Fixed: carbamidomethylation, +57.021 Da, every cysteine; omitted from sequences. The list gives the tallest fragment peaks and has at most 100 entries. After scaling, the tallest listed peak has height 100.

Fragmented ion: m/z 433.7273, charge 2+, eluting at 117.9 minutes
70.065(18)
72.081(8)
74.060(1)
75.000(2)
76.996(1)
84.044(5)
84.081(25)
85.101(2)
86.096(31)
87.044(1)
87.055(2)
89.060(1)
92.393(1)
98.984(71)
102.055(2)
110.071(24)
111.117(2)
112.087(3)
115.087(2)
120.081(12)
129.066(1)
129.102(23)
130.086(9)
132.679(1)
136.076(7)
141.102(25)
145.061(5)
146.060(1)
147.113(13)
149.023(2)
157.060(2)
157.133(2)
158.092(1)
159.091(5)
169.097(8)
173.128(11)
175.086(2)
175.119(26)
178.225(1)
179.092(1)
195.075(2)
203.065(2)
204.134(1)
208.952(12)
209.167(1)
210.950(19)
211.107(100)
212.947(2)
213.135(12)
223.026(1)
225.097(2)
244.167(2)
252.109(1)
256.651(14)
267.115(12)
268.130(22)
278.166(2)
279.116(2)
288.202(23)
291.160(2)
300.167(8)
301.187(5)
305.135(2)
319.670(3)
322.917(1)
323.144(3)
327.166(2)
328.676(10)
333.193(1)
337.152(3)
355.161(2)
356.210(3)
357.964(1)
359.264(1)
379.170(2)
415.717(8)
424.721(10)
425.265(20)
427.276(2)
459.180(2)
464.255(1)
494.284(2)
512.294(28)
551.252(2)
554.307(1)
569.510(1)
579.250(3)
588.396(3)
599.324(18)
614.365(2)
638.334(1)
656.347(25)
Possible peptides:
* IN[-17.0265]GSSHLR (confidence 75%)
Peak labels:
y1	175.119
y2	288.202
y3	425.265
y4	512.294
y4++	256.651
y5	599.324
y5++	300.167
y6	656.347
y6++	328.676
b2	211.107
b3	268.130
b4	355.161
b6	579.250
y1-NH3	158.092
y4-H2O	494.284
y5-H2O++	291.160
y6-H2O	638.334
y6-H2O++	319.670
b4-H2O	337.152
a4	327.166
precursor-H2O++	424.721
int. GS	145.061
int. SH	225.097
immonium L/I	86.096
immonium H	110.071
immonium R-NH3	112.087

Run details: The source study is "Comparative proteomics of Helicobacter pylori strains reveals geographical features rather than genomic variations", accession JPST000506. The sample: organism: Helicobacter pylori. Protease used: trypsin.